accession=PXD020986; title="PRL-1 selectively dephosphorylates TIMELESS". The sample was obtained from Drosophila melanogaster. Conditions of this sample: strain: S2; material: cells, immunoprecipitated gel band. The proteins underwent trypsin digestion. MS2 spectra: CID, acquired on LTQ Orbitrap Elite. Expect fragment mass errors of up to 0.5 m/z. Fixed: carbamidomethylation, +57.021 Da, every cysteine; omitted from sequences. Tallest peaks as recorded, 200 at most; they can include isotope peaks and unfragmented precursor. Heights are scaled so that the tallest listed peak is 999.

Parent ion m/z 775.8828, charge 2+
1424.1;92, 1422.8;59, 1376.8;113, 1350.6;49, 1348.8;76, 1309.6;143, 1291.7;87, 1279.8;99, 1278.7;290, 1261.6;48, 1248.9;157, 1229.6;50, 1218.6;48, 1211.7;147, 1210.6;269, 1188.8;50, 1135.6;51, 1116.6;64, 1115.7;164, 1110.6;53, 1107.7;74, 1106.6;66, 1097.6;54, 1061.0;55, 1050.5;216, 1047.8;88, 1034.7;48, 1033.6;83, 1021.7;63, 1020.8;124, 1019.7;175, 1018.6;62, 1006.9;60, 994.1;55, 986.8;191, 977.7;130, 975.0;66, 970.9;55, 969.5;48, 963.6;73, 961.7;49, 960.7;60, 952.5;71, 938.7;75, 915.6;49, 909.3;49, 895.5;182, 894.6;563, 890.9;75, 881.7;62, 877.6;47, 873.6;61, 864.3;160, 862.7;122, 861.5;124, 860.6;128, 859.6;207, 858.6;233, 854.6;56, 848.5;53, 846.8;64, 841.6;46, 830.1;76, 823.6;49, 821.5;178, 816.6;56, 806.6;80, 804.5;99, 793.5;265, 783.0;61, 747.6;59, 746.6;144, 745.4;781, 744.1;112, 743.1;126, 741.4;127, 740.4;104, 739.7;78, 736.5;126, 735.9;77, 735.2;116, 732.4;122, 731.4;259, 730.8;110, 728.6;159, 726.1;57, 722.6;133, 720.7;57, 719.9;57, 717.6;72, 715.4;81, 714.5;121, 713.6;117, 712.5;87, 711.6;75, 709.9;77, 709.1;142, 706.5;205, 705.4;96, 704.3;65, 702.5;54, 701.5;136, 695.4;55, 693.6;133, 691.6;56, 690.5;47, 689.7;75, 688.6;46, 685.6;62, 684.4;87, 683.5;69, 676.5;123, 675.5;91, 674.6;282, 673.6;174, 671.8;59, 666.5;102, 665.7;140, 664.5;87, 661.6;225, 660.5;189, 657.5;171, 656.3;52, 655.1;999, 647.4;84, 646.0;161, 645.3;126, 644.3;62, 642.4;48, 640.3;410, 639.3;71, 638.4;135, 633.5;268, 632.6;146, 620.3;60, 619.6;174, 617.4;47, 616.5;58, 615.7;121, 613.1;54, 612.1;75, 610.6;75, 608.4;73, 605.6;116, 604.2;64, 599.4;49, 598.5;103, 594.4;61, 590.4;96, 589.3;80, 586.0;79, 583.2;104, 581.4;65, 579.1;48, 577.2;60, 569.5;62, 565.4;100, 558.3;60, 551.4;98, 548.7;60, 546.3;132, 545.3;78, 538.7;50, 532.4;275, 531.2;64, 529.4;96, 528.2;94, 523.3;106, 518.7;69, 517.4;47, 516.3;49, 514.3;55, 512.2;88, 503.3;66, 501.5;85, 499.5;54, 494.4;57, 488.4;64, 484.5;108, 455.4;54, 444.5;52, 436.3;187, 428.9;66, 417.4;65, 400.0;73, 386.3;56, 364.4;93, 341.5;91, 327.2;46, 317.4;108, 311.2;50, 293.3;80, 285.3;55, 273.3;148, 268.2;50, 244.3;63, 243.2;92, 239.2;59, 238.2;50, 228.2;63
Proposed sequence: KLVCGVTSSSPACGK
Assignment confidence: 99%
Elemental formula: C63H111N19O22S2 | Bond coverage: 9 of 14 | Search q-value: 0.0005 | Precursor neutral mass: 1549.751 Da | Residues whose order the peaks leave open: L2-V3, G5-V6, P11-A12, C13-K15
Annotated peaks: b3 at 341.5 | y3 at 364.4 | y4-H2O at 417.4 | b4-NH3 at 484.5 | b4 at 501.5 | y5 at 532.4 | y6 at 619.6 | b6 at 657.5 | y7 at 706.5 | y8 at 793.5 | y9 at 894.6 | y9 isotope at 895.5 | b9-NH3 at 915.6 | b10 at 1019.7 | b10 isotope at 1020.8 | y11-NH3 at 1033.6 | y11-NH3 isotope at 1034.7 | y11 at 1050.5 | y12 at 1210.6 | y12 isotope at 1211.7 | y13-H2O at 1291.7 | y14 at 1422.8